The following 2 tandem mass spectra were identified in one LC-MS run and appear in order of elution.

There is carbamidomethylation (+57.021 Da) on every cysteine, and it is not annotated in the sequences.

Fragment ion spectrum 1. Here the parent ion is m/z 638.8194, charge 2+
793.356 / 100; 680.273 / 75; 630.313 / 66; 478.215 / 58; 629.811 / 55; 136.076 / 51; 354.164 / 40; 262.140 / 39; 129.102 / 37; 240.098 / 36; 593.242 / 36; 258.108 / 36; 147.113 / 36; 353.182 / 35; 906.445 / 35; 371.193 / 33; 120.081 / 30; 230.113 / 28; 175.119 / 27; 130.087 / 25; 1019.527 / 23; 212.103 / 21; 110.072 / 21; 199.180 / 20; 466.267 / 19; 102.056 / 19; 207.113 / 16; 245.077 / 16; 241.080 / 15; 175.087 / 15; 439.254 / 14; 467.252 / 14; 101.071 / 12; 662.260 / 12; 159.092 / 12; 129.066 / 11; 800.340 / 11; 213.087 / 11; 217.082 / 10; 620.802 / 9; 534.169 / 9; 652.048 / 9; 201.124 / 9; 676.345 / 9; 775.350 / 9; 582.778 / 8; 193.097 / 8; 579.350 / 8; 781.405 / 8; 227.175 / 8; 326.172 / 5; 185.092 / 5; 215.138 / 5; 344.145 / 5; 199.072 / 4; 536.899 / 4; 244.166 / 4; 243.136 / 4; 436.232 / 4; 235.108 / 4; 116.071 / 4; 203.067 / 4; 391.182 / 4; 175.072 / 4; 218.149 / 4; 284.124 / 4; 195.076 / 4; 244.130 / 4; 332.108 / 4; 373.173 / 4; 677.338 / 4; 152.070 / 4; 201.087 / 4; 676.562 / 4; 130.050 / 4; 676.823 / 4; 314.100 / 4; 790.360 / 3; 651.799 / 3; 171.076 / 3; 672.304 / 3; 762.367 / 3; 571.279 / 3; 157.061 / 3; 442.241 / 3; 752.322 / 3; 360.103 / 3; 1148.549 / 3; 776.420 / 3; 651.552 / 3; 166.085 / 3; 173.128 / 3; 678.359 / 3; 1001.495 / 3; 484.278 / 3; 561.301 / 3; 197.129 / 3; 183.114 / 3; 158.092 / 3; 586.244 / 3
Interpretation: QELILSN(deam)SEDK - firm
Mods: deamidation on N7
Formula: C53H89N13O23
Cleavages seen: 9 of 10
Order not fixed by the main ion series: Q1-E2
Identified fragments: 101.071 a1 | 102.056 E immonium | 129.102 y1-H2O | 130.087 y1-NH3 | 147.113 y1 | 173.128 internal LS-CO | 175.072 internal SN(deam)-CO | 183.114 internal LS-H2O | 199.072 internal SE-H2O | 199.180 internal LI-CO | 201.124 internal LS | 203.067 internal SN(deam) | 215.138 internal EL-CO | 217.082 internal SE | 227.175 internal LI | 230.113 a2 | 240.098 b2-H2O | 241.080 b2-NH3 | 243.136 internal EL | 244.130 y2-H2O | 245.077 internal ED | 258.108 b2 | 262.140 y2 | 314.100 internal N(deam)SE-H2O | 332.108 internal N(deam)SE | 353.182 b3-H2O | 354.164 b3-NH3 | 371.193 b3 | 373.173 y3-H2O | 391.182 y3 | 466.267 b4-H2O | 467.252 b4-NH3 | 478.215 y4 | 484.278 b4 | 579.350 b5-H2O | 593.242 y5 | 629.811 precursor-H2O 2+ | 630.313 precursor-H2O 2+ M+1 | 662.260 y6-H2O | 680.273 y6 | 775.350 y7-H2O | 781.405 b7-H2O | 793.356 y7 | 906.445 y8 | 1019.527 y9

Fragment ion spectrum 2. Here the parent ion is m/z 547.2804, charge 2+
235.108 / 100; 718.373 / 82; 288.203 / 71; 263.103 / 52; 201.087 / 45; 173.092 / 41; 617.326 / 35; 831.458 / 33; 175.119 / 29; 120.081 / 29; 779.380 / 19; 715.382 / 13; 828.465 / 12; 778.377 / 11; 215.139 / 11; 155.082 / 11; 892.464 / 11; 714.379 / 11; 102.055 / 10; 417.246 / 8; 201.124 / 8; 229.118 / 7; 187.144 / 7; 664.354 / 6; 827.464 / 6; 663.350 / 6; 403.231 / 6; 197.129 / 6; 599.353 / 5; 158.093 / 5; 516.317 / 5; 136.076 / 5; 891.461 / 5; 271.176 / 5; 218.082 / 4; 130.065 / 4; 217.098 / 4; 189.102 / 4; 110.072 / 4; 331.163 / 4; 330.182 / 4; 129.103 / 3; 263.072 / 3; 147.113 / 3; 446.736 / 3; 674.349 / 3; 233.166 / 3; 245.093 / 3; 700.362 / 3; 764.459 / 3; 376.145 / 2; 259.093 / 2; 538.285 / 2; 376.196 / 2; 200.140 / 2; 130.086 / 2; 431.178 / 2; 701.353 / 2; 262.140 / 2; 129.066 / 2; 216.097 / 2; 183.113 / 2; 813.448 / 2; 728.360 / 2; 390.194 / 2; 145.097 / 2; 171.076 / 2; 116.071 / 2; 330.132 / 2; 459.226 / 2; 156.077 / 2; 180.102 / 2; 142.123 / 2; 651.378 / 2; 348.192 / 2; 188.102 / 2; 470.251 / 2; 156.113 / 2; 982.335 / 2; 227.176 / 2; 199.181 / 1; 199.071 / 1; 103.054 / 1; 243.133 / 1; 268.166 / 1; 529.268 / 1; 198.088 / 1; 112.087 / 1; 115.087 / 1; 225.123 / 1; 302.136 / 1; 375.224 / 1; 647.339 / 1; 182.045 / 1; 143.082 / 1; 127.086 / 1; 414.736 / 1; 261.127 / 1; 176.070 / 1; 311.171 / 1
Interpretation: N(deam)FITAEELR - firm
Mods: deamidation on N1
Formula: C48H76N12O17
Cleavages seen: 6 of 8
Order not fixed by the main ion series: N1-F2, A5-E6
Identified fragments: 102.055 E immonium | 112.087 R-NH3 immonium | 120.081 F immonium | 145.097 internal TA-CO | 155.082 internal TA-H2O | 158.093 y1-NH3 | 173.092 internal TA | 175.119 y1 | 187.144 internal IT-CO | 197.129 internal IT-H2O | 201.087 internal AE | 215.139 internal IT | 225.123 internal EL-H2O | 235.108 a2 | 243.133 internal EL | 245.093 b2-H2O | 259.093 internal EE | 263.103 b2 | 271.176 y2-NH3 | 288.203 y2 | 302.136 internal TAE | 330.132 internal AEE | 348.192 a3 | 417.246 y3 | 431.178 internal TAEE | 459.226 b4-H2O | 617.326 y5 | 700.362 y6-H2O | 701.353 y6-NH3 | 718.373 y6 | 813.448 y7-H2O | 831.458 y7

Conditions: The sample is from Homo sapiens. Proteins were proteolysed with trypsin. Spectra were acquired by HCD fragmentation.